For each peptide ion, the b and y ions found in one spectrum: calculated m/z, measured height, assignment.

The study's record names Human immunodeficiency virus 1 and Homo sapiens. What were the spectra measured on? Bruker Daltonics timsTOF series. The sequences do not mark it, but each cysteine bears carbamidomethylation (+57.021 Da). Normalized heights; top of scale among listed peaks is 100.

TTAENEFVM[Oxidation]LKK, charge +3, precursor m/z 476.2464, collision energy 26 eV
274.140	89	b3
275.208	38	y2
317.701	88	y5 2+
388.292	41	y3
391.236	54	y6 2+
403.182	68	b4
455.757	38	y7 2+
512.778	44	y8 2+
517.225	43	b5
535.327	68	y4
577.300	44	y9 2+
612.818	100	y10 2+
634.396	51	y5
640.813	62	b11 2+
646.268	45	b6
663.342	48	y11 2+
781.464	37	y6
793.336	37	b7
1153.592	56	y9

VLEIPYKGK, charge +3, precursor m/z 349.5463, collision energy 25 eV
204.134	28	y2
296.676	43	y5 2+
332.229	50	y3
455.286	75	b4
495.293	59	y4
592.345	100	y5
705.429	33	y6
834.472	45	y7

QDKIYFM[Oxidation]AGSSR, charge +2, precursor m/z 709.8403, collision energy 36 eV
372.188	28	b3
406.204	80	y4
477.242	91	y5
485.272	48	b4
624.277	26	y6
648.335	42	b5
771.345	82	y7
795.404	31	b6
934.409	100	y8
942.439	27	b7
1047.493	46	y9
1175.588	31	y10
1290.615	29	y11

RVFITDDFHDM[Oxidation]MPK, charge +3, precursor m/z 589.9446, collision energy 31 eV
244.166	83	y2
366.706	32	b6 2+
375.206	26	y3
387.667	50	y6 2+
403.245	50	b3
461.202	30	y7 2+
516.329	39	b4
522.241	27	y4
566.283	100	b9 2+
617.377	40	b5
623.796	52	b10 2+
637.268	32	y5
697.314	50	b11 2+
732.404	49	b6
762.834	81	b12 2+
774.327	28	y6
806.363	34	y13 2+
811.361	27	b13 2+
847.431	84	b7
994.499	27	b8
1151.450	28	y9
1252.497	34	y10